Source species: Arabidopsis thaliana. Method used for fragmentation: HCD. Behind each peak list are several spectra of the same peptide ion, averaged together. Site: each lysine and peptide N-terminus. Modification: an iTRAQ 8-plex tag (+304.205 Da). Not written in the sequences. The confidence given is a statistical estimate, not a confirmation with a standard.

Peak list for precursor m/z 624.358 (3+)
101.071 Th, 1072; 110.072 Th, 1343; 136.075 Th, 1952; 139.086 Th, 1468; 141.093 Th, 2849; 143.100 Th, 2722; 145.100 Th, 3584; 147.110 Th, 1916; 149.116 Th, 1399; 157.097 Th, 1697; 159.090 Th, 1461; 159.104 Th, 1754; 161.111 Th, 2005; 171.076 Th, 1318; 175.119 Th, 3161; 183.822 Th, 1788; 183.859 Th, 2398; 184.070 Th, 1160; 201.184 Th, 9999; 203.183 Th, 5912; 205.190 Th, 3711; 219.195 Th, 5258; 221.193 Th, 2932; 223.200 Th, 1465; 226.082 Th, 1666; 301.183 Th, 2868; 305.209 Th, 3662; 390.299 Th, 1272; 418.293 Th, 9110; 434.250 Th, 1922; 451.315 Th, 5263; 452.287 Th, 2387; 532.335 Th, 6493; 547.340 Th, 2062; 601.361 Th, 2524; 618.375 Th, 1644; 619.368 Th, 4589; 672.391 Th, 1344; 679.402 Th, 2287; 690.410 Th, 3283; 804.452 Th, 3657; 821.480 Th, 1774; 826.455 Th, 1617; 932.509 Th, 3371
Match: INSANQIFNNK - firm
Formula: C68[13C]14H135N23[15N]2O24
Calculated mass: 1870.0522 Da
Explained intensity: 41%
Bond coverage: 9 of 10
Protein: GDSL esterase/lipase At1g29670 (At1g29670, Q9C7N4)
Residues the ladder does not order: none
Peak labels:
* 418.293 = b1
* 532.335 = b2
* 451.315 = y1
* 619.368 = b3
* 305.209 = whole tag
* 804.452 = b5
* 932.509 = b6
* 690.410 = b4
* 601.361 = b3-18
* 679.402 = y3
* 547.340 = y2-18
* 826.455 = y4
* 672.391 = b4-18
* 390.299 = a1
* 101.071 = imm Q